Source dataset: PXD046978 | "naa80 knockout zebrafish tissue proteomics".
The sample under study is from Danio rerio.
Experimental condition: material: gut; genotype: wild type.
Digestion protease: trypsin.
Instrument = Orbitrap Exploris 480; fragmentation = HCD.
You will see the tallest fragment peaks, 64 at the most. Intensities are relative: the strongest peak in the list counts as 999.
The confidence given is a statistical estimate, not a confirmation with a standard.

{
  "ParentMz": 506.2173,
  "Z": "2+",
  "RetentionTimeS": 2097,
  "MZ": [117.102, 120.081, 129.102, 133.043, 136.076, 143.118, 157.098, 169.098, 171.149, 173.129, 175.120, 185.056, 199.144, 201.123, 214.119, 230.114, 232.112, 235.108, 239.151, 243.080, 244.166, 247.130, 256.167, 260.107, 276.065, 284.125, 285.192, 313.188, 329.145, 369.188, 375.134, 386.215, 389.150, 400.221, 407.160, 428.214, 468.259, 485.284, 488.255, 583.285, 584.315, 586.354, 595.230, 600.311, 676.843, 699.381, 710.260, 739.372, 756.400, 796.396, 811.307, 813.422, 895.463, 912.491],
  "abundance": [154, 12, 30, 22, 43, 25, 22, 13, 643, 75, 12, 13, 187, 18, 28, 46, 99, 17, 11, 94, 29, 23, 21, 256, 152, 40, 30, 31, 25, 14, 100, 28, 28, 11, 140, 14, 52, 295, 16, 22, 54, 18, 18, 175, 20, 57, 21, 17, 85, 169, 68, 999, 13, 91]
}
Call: SLTDC(+57.02)MER 90%
Molecular formula: C38H66N12O16S2
Calculated monoisotopic mass: 1010.4161 Da
Error: +3.9 ppm
Share of listed intensity explained: 5%
Backbone bonds with an ion: 4 of 7
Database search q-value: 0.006
Taxon: Danio rerio
Measured neutral mass: 1010.420 Da
Assignments: 175.120 is y(1)+ | 595.230 is y(4)+ | 710.260 is y(5)+ | 811.307 is y(6)+ | 201.123 is b(2)+ | 173.129 is a(2)+ | 133.043 is immonium C(cam)